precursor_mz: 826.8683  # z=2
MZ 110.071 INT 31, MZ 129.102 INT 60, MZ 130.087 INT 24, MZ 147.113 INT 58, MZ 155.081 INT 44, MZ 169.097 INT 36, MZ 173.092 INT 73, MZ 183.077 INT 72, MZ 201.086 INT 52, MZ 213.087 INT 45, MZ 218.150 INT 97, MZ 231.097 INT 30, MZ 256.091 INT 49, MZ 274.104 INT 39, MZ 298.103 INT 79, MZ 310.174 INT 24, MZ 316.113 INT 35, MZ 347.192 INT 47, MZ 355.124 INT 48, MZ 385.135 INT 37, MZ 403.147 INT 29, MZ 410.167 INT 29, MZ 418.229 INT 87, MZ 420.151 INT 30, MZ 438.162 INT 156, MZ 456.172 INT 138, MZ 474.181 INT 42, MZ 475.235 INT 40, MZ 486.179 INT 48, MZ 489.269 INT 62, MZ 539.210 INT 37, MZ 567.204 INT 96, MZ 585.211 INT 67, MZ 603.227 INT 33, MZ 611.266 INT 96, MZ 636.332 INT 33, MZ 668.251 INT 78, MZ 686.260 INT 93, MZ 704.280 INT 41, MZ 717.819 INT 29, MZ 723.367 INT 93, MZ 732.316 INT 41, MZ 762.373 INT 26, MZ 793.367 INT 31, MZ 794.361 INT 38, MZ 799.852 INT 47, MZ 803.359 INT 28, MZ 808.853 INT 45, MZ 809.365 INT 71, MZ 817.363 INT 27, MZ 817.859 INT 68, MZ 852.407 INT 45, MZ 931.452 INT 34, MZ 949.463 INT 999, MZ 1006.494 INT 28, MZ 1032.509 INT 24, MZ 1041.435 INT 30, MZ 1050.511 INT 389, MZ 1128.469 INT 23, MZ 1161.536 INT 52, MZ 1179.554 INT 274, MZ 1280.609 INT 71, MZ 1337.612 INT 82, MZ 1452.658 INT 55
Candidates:
1. EADGTETPESFAAEAK (confidence 99%)
Modifications: none | Chemical formula: C69H105N17O30 | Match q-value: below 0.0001 | Observed mass: 1651.722 Da
Peak labels: 147.113 y1, 218.150 y2, 347.192 y3, 418.229 y4, 489.269 y5, 636.332 y6, 723.367 y7, 852.407 y8, 949.463 y9, 475.235 y9^2, 1050.511 y10, 1179.554 y11, 1280.609 y12, 1337.612 y13, 1452.658 y14, 201.086 b2, 316.113 b3, 474.181 b5, 603.227 b6, 704.280 b7, 129.102 y1-H2O, 130.087 y1-NH3, 931.452 y9-H2O, 1032.509 y10-H2O, 1161.536 y11-H2O, 717.819 y14-H2O^2, 183.077 b2-H2O, 298.103 b3-H2O, 355.124 b4-H2O, 456.172 b5-H2O, 585.211 b6-H2O, 686.260 b7-H2O, 173.092 a2, 817.859 p-H2O^2, 213.087 internal TE-H2O, 231.097 internal TE, 256.091 internal DGT-H2O, 274.104 internal DGT, 403.147 internal DGTE

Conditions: Source species: Scophthalmus maximus. Sample details: material: liver lipid droplets; time: 48 hours post-injection; treatment: PBS injection (control). The peptides result from digestion with trypsin. The mass spectrometer used was Q Exactive HF, with HCD as the fragmentation method.